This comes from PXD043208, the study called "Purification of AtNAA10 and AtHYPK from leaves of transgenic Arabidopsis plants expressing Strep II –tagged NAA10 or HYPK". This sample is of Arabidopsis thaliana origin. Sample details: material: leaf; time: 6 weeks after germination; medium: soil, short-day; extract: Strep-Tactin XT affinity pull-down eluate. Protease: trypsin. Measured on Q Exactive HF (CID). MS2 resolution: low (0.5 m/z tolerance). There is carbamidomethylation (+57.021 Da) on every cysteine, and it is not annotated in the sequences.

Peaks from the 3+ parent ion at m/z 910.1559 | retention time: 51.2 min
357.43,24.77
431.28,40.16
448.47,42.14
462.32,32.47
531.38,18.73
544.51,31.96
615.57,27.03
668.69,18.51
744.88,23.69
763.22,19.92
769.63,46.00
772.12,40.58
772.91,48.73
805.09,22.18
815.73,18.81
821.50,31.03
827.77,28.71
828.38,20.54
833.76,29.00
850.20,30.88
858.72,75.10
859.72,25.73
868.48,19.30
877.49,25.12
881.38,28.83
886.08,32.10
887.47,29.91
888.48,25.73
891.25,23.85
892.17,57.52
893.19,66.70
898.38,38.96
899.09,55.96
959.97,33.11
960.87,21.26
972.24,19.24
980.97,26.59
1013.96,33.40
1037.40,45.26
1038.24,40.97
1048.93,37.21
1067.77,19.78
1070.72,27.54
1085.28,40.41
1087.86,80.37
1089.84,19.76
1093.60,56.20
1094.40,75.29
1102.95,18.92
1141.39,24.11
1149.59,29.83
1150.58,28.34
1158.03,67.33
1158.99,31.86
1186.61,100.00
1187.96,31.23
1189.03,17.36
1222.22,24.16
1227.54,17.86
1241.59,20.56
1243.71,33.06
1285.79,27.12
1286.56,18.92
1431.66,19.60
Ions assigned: y4+ = 431.28 | y5+ = 544.51 | y6+ = 615.57 | y10+ = 1087.86 | y11+ = 1186.61 | y12+ = 1285.79 | y18++ = 980.97 | y19++ = 1037.40 | y21++ = 1158.03 | y23+++ = 833.76 | b7+ = 769.63 | b14++ = 772.12 | b15++ = 821.50 | y3-NH3+ = 357.43 | y10-NH3+ = 1070.72 | b14-H2O++ = 763.22 | y8+ or y16++ = 858.72 | b21++ or y21-NH3++ = 1149.59
Candidate sequences:
#1 TEAIKIIEDSTNKVVQTNEALGQAR	confident
Explained intensity: 35%; Bonds covered: 10 of 24; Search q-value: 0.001; Order not shown by the fragments: T1-E2, A3-I4, K5-I6, E8-K13, Q16-E19, G22-R25